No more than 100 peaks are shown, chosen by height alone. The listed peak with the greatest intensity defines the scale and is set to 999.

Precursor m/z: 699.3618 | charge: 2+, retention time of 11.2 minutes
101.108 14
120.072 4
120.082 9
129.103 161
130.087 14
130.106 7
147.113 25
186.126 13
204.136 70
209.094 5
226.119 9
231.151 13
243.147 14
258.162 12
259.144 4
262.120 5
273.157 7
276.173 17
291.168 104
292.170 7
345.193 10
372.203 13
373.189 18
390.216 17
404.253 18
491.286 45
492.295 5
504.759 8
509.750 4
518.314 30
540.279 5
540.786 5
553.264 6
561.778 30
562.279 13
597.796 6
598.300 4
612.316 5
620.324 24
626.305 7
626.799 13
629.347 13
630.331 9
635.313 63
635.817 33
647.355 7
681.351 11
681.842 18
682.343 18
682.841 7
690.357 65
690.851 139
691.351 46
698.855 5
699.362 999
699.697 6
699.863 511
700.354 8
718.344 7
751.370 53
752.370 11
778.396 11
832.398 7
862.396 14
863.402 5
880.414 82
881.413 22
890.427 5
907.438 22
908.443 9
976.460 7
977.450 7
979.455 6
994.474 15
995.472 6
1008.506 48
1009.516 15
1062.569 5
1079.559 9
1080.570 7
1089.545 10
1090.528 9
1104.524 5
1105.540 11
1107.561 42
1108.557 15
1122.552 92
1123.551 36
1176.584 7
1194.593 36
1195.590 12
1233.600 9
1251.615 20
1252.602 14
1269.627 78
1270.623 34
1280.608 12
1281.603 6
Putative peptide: KFNKEMESLSGK (0.99)
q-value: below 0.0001 | Protein match: Thiol peroxidase (C3Y92_17905, A0A4P6HS53) | Position in protein: 70-81 | Measured neutral mass: 1396.709 Da | Residues whose order the peaks leave open: none
Peak labels:
* 101.108 = a1
* 120.082 = Imm-F
* 129.103 = y1-H2O
* 130.087 = y1-NH3
* 130.106 = y1-H2O 13C
* 147.113 = y1
* 186.126 = y2-H2O
* 204.136 = y2
* 243.147 = NK internal
* 258.162 = b2-H2O
* 259.144 = b2-NH3
* 262.120 = FN internal
* 273.157 = y3-H2O
* 276.173 = b2
* 291.168 = y3
* 292.170 = y3 13C
* 372.203 = b3-H2O
* 373.189 = b3-NH3
* 390.216 = b3
* 404.253 = y4
* 491.286 = y5
* 504.759 = y9²⁺
* 518.314 = b4
* 553.264 = y10-NH3²⁺
* 561.778 = y10²⁺
* 562.279 = y10²⁺ 13C
* 597.796 = b10²⁺
* 598.300 = b10²⁺ 13C
* 620.324 = y6
* 626.305 = b11²⁺
* 626.799 = y11-NH3²⁺
* 629.347 = b5-H2O
* 630.331 = b5-NH3
* 635.313 = y11²⁺
* 635.817 = y11²⁺ 13C
* 647.355 = b5
* 690.357 = precursor-H2O²⁺
* 690.851 = precursor-NH3²⁺
* 691.351 = precursor-NH3²⁺ 13C
* 699.362 = precursor²⁺
* 699.863 = precursor²⁺ 13C
* 751.370 = y7
* 752.370 = y7 13C
* 778.396 = b6
* 862.396 = y8-H2O
* 863.402 = y8-H2O 13C
* 880.414 = y8
* 881.413 = y8 13C
* 907.438 = b7
* 908.443 = b7 13C
* 976.460 = b8-H2O
* 977.450 = b8-NH3
* 994.474 = b8
* 995.472 = b8 13C
* 1008.506 = y9
* 1009.516 = y9 13C
* 1079.559 = a9
* 1080.570 = a9 13C
* 1089.545 = b9-H2O
* 1090.528 = b9-NH3
* 1105.540 = y10-NH3
* 1107.561 = b9
* 1108.557 = b9 13C
* 1122.552 = y10
* 1123.551 = y10 13C
* 1176.584 = b10-H2O
* 1194.593 = b10
* 1195.590 = b10 13C
* 1233.600 = b11-H2O
* 1251.615 = b11
* 1252.602 = y11-NH3
* 1269.627 = y11
* 1270.623 = y11 13C

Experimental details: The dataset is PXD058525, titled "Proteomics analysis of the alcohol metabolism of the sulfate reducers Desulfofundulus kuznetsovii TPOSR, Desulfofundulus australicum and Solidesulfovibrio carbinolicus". Sample details: material: cells; genotype: wild type; treatment: electron donor: ethanol; dose: 20 mM; medium: sulfate basal medium with cobalt and vitamin B12; time: mid-exponential phase. Proteolysis: trypsin. The measurements used Orbitrap Exploris 480 as the mass spectrometer and HCD for fragmentation.